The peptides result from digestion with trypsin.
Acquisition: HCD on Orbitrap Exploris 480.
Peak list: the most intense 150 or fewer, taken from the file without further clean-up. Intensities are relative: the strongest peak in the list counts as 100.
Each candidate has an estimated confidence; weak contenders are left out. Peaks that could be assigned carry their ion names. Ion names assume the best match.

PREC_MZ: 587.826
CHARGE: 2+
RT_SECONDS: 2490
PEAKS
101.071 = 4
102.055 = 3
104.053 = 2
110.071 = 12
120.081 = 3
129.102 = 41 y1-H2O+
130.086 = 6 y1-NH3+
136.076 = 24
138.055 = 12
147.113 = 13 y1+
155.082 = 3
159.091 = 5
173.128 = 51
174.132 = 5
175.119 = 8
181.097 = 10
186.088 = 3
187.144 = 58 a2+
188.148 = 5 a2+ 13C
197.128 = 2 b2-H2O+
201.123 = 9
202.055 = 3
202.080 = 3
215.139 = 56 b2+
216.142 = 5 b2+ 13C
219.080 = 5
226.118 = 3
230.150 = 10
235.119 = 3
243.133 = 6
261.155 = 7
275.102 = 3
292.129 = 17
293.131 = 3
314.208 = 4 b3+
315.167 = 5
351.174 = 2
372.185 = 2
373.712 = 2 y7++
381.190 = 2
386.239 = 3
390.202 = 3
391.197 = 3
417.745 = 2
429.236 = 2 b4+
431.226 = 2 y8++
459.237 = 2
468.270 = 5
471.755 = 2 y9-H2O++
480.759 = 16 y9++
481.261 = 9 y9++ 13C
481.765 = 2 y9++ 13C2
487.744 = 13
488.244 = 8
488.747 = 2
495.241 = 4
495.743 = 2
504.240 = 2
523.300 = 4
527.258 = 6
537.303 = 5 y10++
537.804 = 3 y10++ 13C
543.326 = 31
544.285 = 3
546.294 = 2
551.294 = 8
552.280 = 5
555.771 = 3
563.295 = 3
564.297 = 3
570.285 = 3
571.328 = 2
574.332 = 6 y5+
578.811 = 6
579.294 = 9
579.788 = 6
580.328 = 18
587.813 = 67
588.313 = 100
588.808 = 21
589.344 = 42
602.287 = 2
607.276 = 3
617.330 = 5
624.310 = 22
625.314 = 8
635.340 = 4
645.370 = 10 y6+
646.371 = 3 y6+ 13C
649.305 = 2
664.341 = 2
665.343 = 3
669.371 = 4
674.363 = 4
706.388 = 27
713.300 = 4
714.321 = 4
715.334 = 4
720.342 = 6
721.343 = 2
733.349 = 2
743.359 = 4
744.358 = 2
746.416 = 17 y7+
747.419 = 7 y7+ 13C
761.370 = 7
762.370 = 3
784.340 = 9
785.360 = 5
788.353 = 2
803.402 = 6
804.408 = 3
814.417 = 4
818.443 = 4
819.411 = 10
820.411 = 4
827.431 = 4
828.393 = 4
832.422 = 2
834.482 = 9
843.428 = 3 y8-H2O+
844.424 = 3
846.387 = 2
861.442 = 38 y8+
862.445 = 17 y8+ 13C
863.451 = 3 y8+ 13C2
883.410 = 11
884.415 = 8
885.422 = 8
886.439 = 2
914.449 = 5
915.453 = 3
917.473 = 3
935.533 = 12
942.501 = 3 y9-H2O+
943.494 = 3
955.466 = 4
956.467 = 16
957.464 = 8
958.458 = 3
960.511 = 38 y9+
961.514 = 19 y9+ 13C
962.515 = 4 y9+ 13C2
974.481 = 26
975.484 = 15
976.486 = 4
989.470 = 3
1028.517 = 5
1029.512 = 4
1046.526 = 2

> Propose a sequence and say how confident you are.
TLVDTAGRVDK
Certainty: almost certain

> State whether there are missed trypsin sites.
1, on the C-terminal side of R8.

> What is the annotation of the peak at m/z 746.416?
It is y7+ at m/z 746.416: the last 7 residues (TAGRVDK), charge 1+.